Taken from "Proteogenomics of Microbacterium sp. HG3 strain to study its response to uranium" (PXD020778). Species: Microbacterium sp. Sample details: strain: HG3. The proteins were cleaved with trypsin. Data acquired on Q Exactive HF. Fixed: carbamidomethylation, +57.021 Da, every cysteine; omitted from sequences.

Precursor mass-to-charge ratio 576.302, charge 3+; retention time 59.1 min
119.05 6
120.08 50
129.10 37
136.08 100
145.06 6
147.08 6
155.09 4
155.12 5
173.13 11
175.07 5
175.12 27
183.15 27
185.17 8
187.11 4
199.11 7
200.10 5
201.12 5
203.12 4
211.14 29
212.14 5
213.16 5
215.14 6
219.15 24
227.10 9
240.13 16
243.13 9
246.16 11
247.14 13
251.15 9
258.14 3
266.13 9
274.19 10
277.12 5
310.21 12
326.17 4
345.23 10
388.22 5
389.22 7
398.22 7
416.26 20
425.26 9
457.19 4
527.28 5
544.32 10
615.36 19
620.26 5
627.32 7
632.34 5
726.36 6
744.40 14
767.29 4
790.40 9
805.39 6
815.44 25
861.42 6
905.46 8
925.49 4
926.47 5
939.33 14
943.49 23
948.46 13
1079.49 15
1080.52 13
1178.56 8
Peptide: GSLEFLHQAEAQAAVR
Confidence in the match: 0.99
Other contenders: none
Mods: none; Calculated monoisotopic mass: 1725.8798 Da; Intensity explained: 32%; Residues whose order the peaks leave open: G1-S2, E4-H7
Explained peaks: immonium F 120.08, y1 175.12, y8 815.44, y9 943.49, y4 416.26, y6 615.36, b3-H2O 240.13, y7 744.40, y3 345.23, y2 274.19, y5 544.32, internal-FLH 398.22, b2 145.06, y9-NH3 926.47, y9-H2O 925.49, b3 258.14